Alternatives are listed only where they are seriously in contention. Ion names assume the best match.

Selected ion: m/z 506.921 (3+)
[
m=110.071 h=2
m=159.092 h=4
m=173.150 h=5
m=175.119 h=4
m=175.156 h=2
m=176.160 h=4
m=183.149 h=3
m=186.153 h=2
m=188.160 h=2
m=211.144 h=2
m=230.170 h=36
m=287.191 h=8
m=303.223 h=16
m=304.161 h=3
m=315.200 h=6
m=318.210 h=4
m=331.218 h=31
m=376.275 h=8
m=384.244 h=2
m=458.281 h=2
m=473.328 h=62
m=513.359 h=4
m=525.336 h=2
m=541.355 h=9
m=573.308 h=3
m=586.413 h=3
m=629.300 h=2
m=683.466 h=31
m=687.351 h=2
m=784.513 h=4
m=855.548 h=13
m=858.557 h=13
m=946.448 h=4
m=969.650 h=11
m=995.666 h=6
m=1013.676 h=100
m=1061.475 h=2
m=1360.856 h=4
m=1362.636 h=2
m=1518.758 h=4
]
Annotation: y1 = 175.119, y2 = 304.161, y7 = 946.448, y8 = 1061.475, b2 = 458.281, b3 = 573.308, b4 = 687.351, y5-NH3 = 629.300, parent = 1518.758, immonium W = 159.092, intact tag = 230.170
Top hit: [TMT6plex]-LDN[Deamidated]NWGREER, moderate, 80%

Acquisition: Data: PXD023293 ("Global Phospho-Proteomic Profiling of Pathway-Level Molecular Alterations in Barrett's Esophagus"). In terms of species, the sample is from Homo sapiens. Conditions of this sample: material: esophageal biopsy; multiplexed: Barrett's esophagus, paired adjacent normal and non-Barrett's control biopsies. Protease: trypsin. The instrument used was Q Exactive HF-X. These are deconvoluted peaks, so an ion of higher charge, the precursor included, can appear at its 1+ m/z.